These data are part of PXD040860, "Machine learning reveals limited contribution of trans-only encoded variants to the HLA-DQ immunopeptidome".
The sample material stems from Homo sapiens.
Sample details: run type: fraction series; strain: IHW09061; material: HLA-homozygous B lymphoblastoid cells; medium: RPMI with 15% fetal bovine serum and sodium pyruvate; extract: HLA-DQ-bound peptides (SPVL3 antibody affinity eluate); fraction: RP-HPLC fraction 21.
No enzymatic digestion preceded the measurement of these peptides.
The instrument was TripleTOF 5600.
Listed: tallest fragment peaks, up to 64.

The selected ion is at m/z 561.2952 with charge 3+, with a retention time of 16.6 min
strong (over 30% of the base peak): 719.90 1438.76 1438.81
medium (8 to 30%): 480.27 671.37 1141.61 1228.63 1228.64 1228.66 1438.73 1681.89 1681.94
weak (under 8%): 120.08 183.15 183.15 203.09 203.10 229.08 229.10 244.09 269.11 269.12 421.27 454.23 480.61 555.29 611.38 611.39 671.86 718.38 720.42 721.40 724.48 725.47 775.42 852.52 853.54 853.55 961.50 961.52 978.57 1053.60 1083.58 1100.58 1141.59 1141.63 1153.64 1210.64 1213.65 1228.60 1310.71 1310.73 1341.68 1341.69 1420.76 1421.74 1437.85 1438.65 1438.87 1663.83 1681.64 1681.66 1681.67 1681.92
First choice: GGEPLSYTRFSLARQ
Probability correct: 90%
Formula: C74H116N22O23 | Explained intensity: 51% | Bonds covered: 6 of 14 | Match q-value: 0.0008 | Organism: Homo sapiens
Ion assignments:
721.40 → y6
978.57 → y8
1141.61 → y9
1228.64 → y10
1341.69 → y11
671.37 → y11^2+
1438.76 → y12
719.90 → y12^2+
480.27 → y12^3+
244.09 → b3
454.23 → b5
961.50 → b9
961.52 → y8-17
1210.64 → y10-18
1420.76 → y12-18
1421.74 → y12-17
775.42 → y13-18^2+
555.29 → parent-18^3+
718.38 → internal-PLSYTR
120.08 → F immonium
480.61 → y12^3+ isotope